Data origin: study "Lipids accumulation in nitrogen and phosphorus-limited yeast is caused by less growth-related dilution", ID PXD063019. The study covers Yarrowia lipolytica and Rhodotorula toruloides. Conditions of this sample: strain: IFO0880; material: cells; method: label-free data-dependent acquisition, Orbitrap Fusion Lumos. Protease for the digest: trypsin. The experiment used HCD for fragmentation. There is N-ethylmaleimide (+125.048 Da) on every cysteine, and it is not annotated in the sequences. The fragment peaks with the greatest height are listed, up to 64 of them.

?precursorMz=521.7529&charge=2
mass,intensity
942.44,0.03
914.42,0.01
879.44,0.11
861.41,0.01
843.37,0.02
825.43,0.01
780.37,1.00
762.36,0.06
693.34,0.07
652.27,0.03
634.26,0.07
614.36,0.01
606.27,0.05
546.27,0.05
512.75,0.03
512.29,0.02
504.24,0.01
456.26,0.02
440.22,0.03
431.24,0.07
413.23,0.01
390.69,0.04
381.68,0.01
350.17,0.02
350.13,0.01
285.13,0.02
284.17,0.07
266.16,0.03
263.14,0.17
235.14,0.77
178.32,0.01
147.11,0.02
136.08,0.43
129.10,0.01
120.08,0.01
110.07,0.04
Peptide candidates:
* YVSFDFHK	99%
Mods: none
Error: -0.7 ppm
Bonds covered: 7 of 7
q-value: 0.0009
Precursor neutral mass: 1041.491 Da
Residues the ladder does not order: none
Fragment ions:
immonium H 110.07
immonium F 120.08
y1-18 129.10
immonium Y 136.08
y1 147.11
a2 235.14
b2 263.14
y2-18 266.16
y2 284.17
internal FH 285.13
internal SFD 350.13
b3 350.17
y6-18^2+ 381.68
y6^2+ 390.69
y3-18 413.23
y3 431.24
y7^2+ 440.22
p-18^2+ 512.75
y4 546.27
y5 693.34
y6-18 762.36
y6 780.37
y7 879.44